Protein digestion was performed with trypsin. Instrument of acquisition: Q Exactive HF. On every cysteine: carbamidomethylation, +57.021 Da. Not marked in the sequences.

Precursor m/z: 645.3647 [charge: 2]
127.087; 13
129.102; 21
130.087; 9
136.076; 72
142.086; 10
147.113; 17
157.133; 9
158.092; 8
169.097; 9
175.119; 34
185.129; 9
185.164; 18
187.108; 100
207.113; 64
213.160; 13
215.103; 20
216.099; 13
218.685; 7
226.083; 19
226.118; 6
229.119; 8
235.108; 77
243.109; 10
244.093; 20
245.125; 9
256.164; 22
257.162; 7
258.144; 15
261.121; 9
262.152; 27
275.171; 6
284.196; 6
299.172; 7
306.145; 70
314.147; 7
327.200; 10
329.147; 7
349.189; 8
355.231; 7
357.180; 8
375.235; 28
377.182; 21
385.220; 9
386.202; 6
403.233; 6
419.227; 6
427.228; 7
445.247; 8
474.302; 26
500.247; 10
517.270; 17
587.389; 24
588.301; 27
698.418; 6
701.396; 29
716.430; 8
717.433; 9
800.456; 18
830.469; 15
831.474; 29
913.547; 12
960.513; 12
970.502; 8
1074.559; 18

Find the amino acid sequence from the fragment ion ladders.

The 2+ precursor ion, m/z 645.3647, has neutral mass 1288.715 Da.

The y-ion series, read from the C-terminus, with a start of 19.018 (water plus a proton):
y1 147.113: +128.095 = K
y2 275.171: +128.058 = Q
y3 403.233: +128.062 = Q
y4 517.270: +114.037 = N
y6 701.396: +184.126 = a gap consistent with A + L/I
y7 800.456: +99.060 = V
y8 913.547: +113.091 = L/I
Delta mass, final y ion to intact peptide (MH+): 376.18 = a gap, left open

b fragments, read from the N-terminus, starting with one proton (1.007):
b2 235.108: +234.101 = a gap consistent with A + Y, or F + S, or H + P
b3 306.145: +71.037 = A
b4 377.182: +71.037 = A

That gives <234.101>AALV<184.126>NQQK; these steps do not settle the rest. Each L may be isoleucine.

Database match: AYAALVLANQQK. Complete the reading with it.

AY weighs 234.100, for the gap of 234.101.
LA weighs 184.121, for the gap of 184.126.
Its calculated mass is 1288.714 Da, and the precursor gives 1288.715.

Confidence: 99%
Fragment annotation:
b_2: 235.108
immonium Y: 136.076
b_3: 306.145
a_2: 207.113
y_6: 701.396
internal AAL: 256.164
y_1-H2O: 129.102
b_4: 377.182
y_7: 800.456
internal LV-CO: 185.164
y_4: 517.270
y_1: 147.113
y_2-NH3: 258.144
internal LV: 213.160
y_8: 913.547
internal NQ: 243.109
y_4-NH3: 500.247
y_1-NH3: 130.087
internal AL-CO: 157.133
internal AL: 185.129
y_3-H2O: 385.220
a_4: 349.189
internal ANQ: 314.147
internal LANQ: 427.228
internal AALV: 355.231
internal LAN: 299.172
y_2-H2O: 257.162
internal ALV: 284.196
y_3: 403.233
y_3-NH3: 386.202
internal YAAL: 419.227
y_2: 275.171